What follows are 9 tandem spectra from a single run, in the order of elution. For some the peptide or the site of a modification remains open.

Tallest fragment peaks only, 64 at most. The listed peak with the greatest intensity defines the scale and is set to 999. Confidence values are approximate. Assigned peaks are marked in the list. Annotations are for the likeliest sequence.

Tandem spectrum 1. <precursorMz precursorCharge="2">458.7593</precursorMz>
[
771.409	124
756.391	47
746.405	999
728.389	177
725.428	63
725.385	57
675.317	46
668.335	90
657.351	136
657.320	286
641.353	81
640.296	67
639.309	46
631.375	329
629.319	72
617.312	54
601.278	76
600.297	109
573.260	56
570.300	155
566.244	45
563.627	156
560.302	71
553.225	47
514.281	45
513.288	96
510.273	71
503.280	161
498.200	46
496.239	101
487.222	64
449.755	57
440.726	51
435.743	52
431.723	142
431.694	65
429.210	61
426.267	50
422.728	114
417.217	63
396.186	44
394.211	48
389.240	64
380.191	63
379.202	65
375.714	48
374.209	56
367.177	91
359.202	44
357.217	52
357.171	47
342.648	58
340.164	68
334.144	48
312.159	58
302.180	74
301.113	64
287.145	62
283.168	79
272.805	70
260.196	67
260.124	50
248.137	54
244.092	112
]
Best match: unknown
Observed mass: 915.504 Da

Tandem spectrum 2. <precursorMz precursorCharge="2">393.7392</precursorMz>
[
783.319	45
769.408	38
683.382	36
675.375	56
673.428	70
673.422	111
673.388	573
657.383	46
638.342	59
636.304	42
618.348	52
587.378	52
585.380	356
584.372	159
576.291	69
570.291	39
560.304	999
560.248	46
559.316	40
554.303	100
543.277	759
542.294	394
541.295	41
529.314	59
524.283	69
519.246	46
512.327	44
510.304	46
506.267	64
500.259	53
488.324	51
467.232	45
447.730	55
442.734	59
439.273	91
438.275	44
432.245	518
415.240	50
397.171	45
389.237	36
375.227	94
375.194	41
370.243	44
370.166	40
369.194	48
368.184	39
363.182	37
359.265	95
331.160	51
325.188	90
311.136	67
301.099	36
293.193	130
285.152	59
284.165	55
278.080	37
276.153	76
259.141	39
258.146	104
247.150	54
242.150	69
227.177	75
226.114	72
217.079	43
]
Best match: unidentified
Observed mass: 785.464 Da

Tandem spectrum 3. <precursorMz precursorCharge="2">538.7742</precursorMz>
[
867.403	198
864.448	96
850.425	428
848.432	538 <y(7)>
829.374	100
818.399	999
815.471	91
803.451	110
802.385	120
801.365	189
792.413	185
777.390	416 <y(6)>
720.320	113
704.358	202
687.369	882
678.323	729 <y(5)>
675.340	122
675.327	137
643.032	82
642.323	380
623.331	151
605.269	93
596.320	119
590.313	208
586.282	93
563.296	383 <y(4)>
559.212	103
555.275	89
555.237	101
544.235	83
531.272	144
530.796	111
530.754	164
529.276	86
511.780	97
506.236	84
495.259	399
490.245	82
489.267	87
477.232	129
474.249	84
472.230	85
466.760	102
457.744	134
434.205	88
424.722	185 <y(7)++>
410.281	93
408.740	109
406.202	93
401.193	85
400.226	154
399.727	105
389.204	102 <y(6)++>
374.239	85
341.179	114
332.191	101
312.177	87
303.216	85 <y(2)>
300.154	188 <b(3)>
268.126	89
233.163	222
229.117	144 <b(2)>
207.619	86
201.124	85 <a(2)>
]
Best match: DLAVDEMKR - likely
Observed mass: 1075.534 Da

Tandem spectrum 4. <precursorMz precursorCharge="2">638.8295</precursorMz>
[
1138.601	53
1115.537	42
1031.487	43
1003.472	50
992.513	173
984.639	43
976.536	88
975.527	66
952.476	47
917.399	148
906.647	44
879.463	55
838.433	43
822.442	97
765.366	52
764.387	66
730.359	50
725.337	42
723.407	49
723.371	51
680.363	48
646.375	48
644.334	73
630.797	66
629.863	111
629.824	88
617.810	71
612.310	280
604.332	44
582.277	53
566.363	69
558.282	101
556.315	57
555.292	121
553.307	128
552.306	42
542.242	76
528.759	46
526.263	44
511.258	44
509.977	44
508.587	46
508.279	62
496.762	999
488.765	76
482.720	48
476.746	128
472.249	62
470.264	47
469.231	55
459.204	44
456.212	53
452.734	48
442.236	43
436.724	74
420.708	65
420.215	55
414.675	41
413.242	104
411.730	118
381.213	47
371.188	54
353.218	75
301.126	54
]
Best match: not identified
Observed mass: 1275.644 Da

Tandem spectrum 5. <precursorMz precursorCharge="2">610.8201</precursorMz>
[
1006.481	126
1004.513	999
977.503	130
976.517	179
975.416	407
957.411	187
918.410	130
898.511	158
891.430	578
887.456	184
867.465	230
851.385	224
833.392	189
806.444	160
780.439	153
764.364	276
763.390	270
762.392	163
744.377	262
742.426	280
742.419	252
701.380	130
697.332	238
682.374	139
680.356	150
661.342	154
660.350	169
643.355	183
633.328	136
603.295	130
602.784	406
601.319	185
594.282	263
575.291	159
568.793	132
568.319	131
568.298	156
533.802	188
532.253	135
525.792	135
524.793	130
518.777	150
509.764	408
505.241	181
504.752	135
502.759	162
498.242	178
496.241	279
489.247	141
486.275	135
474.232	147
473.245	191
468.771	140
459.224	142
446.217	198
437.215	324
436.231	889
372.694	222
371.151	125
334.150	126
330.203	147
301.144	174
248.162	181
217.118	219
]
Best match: unidentified
Observed mass: 1219.626 Da

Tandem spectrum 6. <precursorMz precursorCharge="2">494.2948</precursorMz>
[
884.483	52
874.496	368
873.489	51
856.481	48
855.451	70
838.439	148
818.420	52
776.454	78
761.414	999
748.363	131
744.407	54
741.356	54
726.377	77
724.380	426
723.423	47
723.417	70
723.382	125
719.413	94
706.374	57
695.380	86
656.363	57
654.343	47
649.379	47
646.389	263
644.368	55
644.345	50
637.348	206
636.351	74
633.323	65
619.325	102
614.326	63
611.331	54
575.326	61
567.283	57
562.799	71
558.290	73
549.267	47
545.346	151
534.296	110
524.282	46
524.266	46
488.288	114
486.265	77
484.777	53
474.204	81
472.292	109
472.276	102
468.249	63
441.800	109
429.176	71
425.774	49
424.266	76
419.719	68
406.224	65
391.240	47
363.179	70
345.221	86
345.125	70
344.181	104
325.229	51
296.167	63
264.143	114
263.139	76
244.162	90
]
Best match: no confident match
Observed mass: 986.575 Da

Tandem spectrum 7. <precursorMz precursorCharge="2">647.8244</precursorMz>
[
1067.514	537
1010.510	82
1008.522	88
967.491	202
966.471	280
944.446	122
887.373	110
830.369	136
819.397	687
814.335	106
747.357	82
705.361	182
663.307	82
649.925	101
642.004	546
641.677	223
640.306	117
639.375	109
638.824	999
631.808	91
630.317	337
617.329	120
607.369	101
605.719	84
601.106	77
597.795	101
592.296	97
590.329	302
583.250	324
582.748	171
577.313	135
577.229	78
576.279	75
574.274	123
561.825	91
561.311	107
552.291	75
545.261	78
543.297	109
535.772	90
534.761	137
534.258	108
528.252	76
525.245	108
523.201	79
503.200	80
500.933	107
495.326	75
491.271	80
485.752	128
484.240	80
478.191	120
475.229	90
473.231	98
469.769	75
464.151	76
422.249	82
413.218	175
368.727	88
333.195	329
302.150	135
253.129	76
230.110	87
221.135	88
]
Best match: no peptide assigned
Observed mass: 1293.634 Da

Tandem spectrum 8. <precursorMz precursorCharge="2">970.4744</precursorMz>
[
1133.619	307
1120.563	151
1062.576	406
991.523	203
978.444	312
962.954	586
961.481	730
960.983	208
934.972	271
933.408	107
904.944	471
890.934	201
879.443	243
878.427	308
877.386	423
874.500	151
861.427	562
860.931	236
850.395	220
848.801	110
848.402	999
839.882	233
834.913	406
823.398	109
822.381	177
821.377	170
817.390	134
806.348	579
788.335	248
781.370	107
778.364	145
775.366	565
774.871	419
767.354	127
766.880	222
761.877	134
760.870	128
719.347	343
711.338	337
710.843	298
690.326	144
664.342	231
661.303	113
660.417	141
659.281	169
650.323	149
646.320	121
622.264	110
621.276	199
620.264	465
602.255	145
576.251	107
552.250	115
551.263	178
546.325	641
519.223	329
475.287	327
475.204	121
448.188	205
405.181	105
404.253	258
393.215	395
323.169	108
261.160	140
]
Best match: none found
Observed mass: 1938.934 Da

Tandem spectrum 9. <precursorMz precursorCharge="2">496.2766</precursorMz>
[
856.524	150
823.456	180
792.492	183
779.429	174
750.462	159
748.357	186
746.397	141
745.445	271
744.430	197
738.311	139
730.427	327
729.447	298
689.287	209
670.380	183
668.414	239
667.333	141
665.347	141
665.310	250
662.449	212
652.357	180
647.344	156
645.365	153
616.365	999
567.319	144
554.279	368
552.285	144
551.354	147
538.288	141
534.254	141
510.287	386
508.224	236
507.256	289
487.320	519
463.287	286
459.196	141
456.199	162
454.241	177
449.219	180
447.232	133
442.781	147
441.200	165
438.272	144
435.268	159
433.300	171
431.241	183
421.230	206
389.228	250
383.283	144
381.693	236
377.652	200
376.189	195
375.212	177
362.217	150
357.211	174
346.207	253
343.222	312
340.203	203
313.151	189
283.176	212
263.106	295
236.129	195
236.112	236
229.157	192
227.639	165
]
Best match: unidentified
Observed mass: 990.539 Da

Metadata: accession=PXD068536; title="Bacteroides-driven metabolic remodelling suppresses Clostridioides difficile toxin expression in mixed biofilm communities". Derived from Phocaeicola dorei CL02T00C15. Sample details: strain: CL02T00C15; medium: SAB+ broth. Protease: trypsin. MS used: timsTOF Pro.